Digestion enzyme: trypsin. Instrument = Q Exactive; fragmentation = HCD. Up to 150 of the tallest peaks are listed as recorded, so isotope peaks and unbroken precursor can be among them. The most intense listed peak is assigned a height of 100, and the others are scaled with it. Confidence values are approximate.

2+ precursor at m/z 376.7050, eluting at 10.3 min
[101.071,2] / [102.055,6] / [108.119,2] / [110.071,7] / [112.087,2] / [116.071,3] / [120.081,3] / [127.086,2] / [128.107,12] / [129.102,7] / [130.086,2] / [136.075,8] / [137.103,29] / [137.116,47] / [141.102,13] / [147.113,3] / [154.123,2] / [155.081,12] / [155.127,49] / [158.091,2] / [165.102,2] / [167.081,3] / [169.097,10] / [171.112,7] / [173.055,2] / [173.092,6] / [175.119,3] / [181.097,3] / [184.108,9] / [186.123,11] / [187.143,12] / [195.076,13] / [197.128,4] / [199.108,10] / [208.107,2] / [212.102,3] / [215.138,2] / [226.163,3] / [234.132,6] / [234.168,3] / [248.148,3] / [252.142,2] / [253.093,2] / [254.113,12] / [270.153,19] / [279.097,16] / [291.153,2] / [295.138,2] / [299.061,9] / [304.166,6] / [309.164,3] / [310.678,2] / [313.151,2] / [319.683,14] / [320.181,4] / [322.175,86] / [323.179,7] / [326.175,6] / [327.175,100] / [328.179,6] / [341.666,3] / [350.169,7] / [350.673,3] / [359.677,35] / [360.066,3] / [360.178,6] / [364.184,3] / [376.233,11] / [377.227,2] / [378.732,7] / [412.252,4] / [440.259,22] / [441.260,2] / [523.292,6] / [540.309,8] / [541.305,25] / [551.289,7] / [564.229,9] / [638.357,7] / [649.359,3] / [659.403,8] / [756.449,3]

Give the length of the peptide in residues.
The peptide has 7 residues.

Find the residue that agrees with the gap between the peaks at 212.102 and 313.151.
It works out to 101.049, which fits threonine (T) (residue mass 101.048).

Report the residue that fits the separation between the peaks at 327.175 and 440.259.
The match is leucine or isoleucine (L/I): gap 113.084, residue mass 113.084.

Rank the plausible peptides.
NPTIGDK[Label:13C(6)15N(2)]
Confidence in the match: 99%
Next best: -

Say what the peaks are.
{"155.127": "y1", "270.153": "y2", "327.175": "y3", "440.259": "y4", "541.305": "y5", "638.357": "y6", "319.683": "y6^2", "212.102": "b2", "313.151": "b3", "137.116": "y1-H2O", "252.142": "y2-H2O", "309.164": "y3-H2O", "523.292": "y5-H2O", "310.678": "y6-H2O^2", "195.076": "b2-NH3", "295.138": "b3-H2O", "184.108": "a2", "320.181": "y6^2+i", "328.179": "y3+i", "441.260": "y4+i"}

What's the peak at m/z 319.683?
Assignment for m/z 319.683: y6^2, i.e. the last 6 residues (PTIGDK), charge 2+.

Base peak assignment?
m/z 327.175: y3, the last 3 residues (GDK), charge 1+.